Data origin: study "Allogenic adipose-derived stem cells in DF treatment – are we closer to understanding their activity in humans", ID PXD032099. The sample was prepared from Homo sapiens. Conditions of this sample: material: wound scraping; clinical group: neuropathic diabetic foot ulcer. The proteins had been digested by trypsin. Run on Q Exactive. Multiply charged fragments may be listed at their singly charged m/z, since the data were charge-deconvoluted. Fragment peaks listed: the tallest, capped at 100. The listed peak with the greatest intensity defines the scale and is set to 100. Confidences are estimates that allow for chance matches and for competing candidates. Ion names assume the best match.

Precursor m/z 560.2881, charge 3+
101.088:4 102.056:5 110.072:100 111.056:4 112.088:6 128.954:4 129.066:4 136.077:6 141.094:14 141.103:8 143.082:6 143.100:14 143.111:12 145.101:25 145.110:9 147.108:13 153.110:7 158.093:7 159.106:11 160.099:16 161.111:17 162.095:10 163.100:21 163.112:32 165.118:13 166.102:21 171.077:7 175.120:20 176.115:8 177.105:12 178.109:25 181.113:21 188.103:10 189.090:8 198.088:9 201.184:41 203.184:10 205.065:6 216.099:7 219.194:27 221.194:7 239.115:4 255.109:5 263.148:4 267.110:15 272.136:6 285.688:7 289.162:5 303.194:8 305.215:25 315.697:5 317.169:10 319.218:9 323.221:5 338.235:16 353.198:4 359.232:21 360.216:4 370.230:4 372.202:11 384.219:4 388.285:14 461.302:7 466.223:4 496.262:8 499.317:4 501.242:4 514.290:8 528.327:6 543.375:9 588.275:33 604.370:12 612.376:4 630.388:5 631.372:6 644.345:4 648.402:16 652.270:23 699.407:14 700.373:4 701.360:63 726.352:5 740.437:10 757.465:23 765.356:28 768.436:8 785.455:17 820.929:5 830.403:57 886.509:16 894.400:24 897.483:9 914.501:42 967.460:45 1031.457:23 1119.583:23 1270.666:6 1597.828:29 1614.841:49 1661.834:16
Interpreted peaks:
175.120: y_1 +R
289.162: y_2 +N
652.270: y_5 +SEM[+15.9949]
765.356: y_6 +I
894.400: y_7 +E
1031.457: y_8 +H
216.099: b_2 +NT
648.402: b_3 +K[+304.2054]
785.455: b_4 +H
914.501: b_5 +E
514.290: b_6²⁺ +I
158.093: y_1-NH3
272.136: y_2-NH3
372.202: y_3-CH4SO
501.242: y_4-CH4SO
588.275: y_5-CH4SO
701.360: y_6-CH4SO
830.403: y_7-CH4SO
967.460: y_8-CH4SO
198.088: b_2-H2O
630.388: b_3-H2O
631.372: b_3-NH3
315.697: b_3-H2O²⁺
768.436: b_4-NH3
897.483: b_5-NH3
188.103: a_2
757.465: a_4
886.509: a_5
699.407: int. K[+304.2054]HE
102.056: imm(E)
110.072: imm(H)
112.088: imm(R-NH3)
305.215: tag ion
First choice: NTK[+304.2054]HEISEM[+15.9949]NR
Estimated probability: 90%
Calculated mass: 1677.8411 Da; Mass error: +0.8 ppm; Backbone bonds with an ion: 7 of 10; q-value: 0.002; From protein: Keratin, type II cytoskeletal 5 (KRT5, P13647); Organism: Homo sapiens; Precursor neutral mass: 1677.842 Da; Order not shown by the fragments: N1-T2, S7-M9